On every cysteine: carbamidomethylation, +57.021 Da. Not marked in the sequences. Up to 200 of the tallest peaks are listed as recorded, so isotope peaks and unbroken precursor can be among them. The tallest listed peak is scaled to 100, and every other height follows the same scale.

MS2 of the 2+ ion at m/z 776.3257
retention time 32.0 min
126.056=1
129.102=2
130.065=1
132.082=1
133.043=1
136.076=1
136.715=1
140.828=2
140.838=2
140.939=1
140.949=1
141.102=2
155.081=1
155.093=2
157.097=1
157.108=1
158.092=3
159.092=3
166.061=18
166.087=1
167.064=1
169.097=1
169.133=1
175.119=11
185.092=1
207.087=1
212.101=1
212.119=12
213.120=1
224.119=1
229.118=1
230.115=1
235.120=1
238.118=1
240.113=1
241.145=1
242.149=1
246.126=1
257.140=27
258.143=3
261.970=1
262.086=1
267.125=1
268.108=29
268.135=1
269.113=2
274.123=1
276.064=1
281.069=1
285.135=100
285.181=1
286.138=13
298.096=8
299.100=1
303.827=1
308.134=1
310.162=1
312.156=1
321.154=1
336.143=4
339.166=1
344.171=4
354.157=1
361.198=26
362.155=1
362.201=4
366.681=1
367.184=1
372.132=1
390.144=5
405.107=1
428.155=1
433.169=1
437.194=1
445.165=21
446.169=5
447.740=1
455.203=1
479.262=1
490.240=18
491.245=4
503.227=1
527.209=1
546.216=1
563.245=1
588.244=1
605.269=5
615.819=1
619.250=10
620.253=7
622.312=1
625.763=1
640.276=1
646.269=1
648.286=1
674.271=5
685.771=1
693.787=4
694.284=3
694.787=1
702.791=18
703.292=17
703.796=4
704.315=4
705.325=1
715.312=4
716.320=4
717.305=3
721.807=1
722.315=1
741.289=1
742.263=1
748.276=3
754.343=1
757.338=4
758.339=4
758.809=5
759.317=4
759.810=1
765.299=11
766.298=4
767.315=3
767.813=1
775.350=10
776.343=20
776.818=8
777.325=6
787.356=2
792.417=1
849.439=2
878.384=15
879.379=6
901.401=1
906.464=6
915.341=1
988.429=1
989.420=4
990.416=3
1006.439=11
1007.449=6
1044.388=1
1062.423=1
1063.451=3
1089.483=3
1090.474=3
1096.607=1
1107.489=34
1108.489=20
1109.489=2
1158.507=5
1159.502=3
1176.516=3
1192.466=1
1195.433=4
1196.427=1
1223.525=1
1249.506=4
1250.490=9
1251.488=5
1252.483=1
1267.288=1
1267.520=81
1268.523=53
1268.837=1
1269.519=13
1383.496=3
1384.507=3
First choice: FHCTQLCDEWR
Conf.: 0.99
Modified residues: only the fixed ones
Precursor mass error: -1.7 ppm
Explained intensity: 69%
Cleavages seen: 10 of 10
Organism: Homo sapiens
Peaks accounted for: 175.119: y1 +R | 361.198: y2 +W | 490.240: y3 +E | 605.269: y4 +D | 765.299: y5 +C | 878.384: y6 +L | 1006.439: y7 +Q | 1107.489: y8 +T | 1267.520: y9 +C | 702.791: y10^2 +H | 285.135: b2 +FH | 445.165: b3 +C | 546.216: b4 +T | 674.271: b5 +Q | 787.356: b6 +L | 1062.423: b8 +CD | 157.108: y1-H2O | 158.092: y1-NH3 | 344.171: y2-NH3 | 588.244: y4-NH3 | 748.276: y5-NH3 | 988.429: y7-H2O | 989.420: y7-NH3 | 1089.483: y8-H2O | 1249.506: y9-H2O | 1250.490: y9-NH3 | 693.787: y10-H2O^2 | 267.125: b2-H2O | 257.140: a2 | 767.315: prec-H2O^2 | 212.101: int TQ-H2O | 230.115: int TQ | 242.149: int QL | 246.126: int LC-CO | 262.086: int CT | 274.123: int LC | 276.064: int CD | 298.096: int HC | 372.132: int CTQ-H2O | 390.144: int CTQ | 405.107: int CDE | 503.227: int CTQL | 133.043: C(cam) immonium | 159.092: W immonium | 258.143: a2+i | 286.138: b2+i | 299.100: int HC+i | 362.201: y2+i | 446.169: b3+i | 491.245: y3+i | 694.284: y10-H2O^2+i | 694.787: y10-H2O^2+2i | 703.292: y10^2+i | 703.796: y10^2+2i | 766.298: y5+i | 767.813: prec-H2O^2+i | 990.416: y7-NH3+i | 1007.449: y7+i | 1108.489: y8+i | 1109.489: y8+2i | 1251.488: y9-NH3+i | 1252.483: y9-NH3+2i | 1268.523: y9+i | 1269.519: y9+2i

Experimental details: Sample origin: Homo sapiens. Conditions of this sample: material: lens fiber cells; extract: urea-insoluble fraction. Protease used: trypsin. MS instrument: Q Exactive | fragmentation: HCD.